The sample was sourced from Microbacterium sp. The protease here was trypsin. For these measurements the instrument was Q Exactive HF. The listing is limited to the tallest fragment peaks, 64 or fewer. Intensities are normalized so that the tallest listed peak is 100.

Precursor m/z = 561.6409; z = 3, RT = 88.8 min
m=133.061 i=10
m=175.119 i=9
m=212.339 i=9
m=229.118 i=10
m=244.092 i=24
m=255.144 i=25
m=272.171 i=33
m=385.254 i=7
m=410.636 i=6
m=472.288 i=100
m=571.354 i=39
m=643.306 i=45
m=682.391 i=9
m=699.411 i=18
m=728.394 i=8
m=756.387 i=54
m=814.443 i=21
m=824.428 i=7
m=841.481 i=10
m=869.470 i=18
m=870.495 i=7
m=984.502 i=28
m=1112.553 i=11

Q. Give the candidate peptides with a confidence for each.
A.
1) ERVEELLDQVSLPR (0.99)

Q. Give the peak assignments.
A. y1 (175.119) | y2 (272.171) | y3 (385.254) | y4 (472.288) | y5 (571.354) | y6 (699.411) | y7 (814.443) | b5 (643.306) | b6 (756.387) | b7 (869.470) | b8 (984.502) | b9 (1112.553) | y2-NH3 (255.144) | y6-NH3 (682.391) | a6 (728.394) | a7 (841.481) | int. VE (229.118) | int. DQ (244.092)

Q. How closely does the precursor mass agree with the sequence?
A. The error is +0.6 ppm relative to the theoretical m/z of 561.6406.